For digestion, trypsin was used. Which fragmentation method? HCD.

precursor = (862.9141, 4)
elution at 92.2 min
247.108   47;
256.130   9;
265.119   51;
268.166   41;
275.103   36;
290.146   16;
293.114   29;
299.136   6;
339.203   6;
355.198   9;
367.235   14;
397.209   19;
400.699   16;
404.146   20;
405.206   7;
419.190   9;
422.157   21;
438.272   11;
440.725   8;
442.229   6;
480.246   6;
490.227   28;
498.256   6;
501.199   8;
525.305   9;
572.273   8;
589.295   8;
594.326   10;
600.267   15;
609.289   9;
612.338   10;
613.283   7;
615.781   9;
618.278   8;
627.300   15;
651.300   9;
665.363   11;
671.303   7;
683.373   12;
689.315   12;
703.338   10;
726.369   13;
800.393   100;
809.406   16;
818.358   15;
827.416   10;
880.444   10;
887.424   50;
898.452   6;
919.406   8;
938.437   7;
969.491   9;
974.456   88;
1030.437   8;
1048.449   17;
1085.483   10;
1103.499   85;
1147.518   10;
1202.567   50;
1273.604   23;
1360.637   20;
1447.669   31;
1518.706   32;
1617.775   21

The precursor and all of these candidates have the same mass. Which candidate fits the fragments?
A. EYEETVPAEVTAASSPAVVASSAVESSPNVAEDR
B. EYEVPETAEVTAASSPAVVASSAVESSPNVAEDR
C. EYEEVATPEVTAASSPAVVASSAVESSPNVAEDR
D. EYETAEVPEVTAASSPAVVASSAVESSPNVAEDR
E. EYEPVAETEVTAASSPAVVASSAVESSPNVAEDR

Candidate E. Matching the b and y ions to the spectrum gives 21 for A, 22 for B, 21 for C, 21 for D and 24 for E.

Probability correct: 0.99
Fragment assignments:
256.130	SPA internal
265.119	a2
268.166	PVA internal
275.103	b2-H2O
290.146	y2
293.114	b2
299.136	SPN internal
355.198	SPAV internal
367.235	PAVV internal
397.209	EPVA internal
400.699	y7²⁺
404.146	b3-H2O
419.190	y3
422.157	b3
438.272	PAVVA internal
490.227	y4
498.256	PVAET internal
501.199	b4-H2O
525.305	PAVVAS internal
572.273	y5-NH3
589.295	y5
600.267	b5-H2O
618.278	b5
627.300	PVAETE internal
671.303	b6-H2O
689.315	b6
703.338	y6
800.393	y7
818.358	b7
887.424	y8
919.406	b8
974.456	y9
1030.437	b9-H2O
1048.449	b9
1085.483	y10-H2O
1103.499	y10
1147.518	b10
1202.567	y11
1273.604	y12
1360.637	y13
1447.669	y14
1518.706	y15
1617.775	y16